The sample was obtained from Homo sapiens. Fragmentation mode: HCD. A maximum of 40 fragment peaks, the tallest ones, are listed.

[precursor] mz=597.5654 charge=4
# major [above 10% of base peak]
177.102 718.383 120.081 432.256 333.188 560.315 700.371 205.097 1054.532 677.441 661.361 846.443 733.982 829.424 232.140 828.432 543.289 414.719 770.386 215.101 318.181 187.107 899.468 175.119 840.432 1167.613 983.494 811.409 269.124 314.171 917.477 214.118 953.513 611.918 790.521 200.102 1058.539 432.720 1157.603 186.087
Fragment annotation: [(120.08, "Imm-F"), (175.12, "y1"), (177.10, "a2"), (186.09, "internal AN"), (187.11, "internal VD-CO"), (200.10, "internal AQ"), (205.10, "b2"), (214.12, "internal NV"), (215.10, "internal VD"), (232.14, "y2"), (314.17, "internal VVD"), (318.18, "b3"), (333.19, "y3"), (414.72, "y8-H2O 2+"), (432.26, "y4"), (543.29, "y5-NH3"), (560.32, "y5"), (661.36, "y6"), (700.37, "y7-H2O"), (718.38, "y7"), (828.43, "y8-H2O"), (846.44, "y8"), (899.47, "y9-H2O"), (917.48, "y9"), (1058.54, "b10"), (1157.60, "b11")]
Best hit: GFIANVAHTFVVDVAQGTQVTGR
Reliability: 99%
Alternatives: none
Modified residues: none
Chemical formula: C106H167N31O32
Calculated monoisotopic mass: 2386.2393 Da
Mass error: -2.9 ppm
Matched intensity: 77%
Bonds covered: 13 of 22
Protein: Proliferation-associated protein 2G4 (PA2G4, Q9UQ80)
Taxon: Homo sapiens
Measured neutral mass: 2386.232 Da
Residues the ladder does not order: G1-F2, A4-F10, V12-V14